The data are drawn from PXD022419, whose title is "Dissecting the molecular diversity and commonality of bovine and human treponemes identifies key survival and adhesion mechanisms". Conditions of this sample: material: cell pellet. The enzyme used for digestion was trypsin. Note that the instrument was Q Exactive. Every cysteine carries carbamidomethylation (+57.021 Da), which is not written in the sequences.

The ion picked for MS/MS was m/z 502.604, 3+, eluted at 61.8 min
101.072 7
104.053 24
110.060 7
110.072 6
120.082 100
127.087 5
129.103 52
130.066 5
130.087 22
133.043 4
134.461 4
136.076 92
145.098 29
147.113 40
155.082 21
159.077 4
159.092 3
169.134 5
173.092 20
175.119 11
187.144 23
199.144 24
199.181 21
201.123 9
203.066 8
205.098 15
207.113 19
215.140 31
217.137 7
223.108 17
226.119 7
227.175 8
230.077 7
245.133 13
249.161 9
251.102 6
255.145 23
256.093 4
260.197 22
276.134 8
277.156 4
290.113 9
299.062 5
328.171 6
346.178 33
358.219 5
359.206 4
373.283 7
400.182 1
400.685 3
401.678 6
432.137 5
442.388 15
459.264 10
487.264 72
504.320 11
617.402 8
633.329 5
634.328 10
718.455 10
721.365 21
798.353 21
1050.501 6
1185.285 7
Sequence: ATASDNDLTLMLIK (prob. 99%)
Intensity explained: 34%
Neutral mass: 1504.790 Da
Ion assignments: 104.053 [imm. M], 129.103 [y1-H2O+], 130.087 [y1-NH3+], 145.098 [a2+], 147.113 [y1+], 155.082 [b2-H2O+], 173.092 [b2+], 187.144 [y3++], 226.119 [b3-H2O+], 260.197 [y2+], 328.171 [int. TLM-H2O], 346.178 [int. TLM], 358.219 [int. LML], 373.283 [y3+], 432.137 [int. SDND], 459.264 [int. LTLM], 504.320 [y4+], 617.402 [y5+], 718.455 [y6+]